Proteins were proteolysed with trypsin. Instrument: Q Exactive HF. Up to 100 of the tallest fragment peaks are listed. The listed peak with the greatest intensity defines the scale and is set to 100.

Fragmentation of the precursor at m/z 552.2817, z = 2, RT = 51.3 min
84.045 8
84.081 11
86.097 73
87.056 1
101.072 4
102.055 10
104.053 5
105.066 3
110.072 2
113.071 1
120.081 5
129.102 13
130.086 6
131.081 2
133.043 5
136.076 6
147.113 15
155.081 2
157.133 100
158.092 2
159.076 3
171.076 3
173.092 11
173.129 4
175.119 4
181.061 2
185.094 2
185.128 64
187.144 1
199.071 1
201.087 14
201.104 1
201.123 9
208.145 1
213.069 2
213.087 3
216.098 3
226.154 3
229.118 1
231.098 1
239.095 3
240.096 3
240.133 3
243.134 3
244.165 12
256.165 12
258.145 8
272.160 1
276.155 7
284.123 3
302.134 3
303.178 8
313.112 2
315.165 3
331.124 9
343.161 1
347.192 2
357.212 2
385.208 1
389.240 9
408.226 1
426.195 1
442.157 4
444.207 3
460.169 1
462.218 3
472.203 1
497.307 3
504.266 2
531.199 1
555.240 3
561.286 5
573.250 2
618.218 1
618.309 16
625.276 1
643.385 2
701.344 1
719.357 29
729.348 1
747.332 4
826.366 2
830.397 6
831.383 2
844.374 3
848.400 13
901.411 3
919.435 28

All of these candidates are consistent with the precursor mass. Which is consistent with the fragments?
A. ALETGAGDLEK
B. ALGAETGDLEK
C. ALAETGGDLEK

C (ALAETGGDLEK).

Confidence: confident, 99%
Interpreted peaks: imm. E-H2O 84.045, imm. K-NH3 84.081, imm. L/I 86.097, imm. E 102.055, y(1)-H2O 129.102, y(1)-NH3 130.086, internal TG-CO 131.081, y(1) 147.113, a(2) 157.133, internal TG 159.076, internal AE-CO 173.092, b(2) 185.128, internal AE 201.087, internal DL-CO 201.123, internal ET-H2O 213.087, internal TGG 216.098, internal DL 229.118, internal ET 231.098, internal LE 243.134, b(3) 256.165, y(2)-H2O 258.145, y(2) 276.155, internal AET-H2O 284.123, internal AET 302.134, internal TGGD 331.124, internal GGDL 343.161, a(4) 357.212, b(4) 385.208, y(3) 389.240, y(4) 504.266, y(5) 561.286, y(6) 618.309, y(7)-H2O 701.344, y(7) 719.357, y(8) 848.400, y(9) 919.435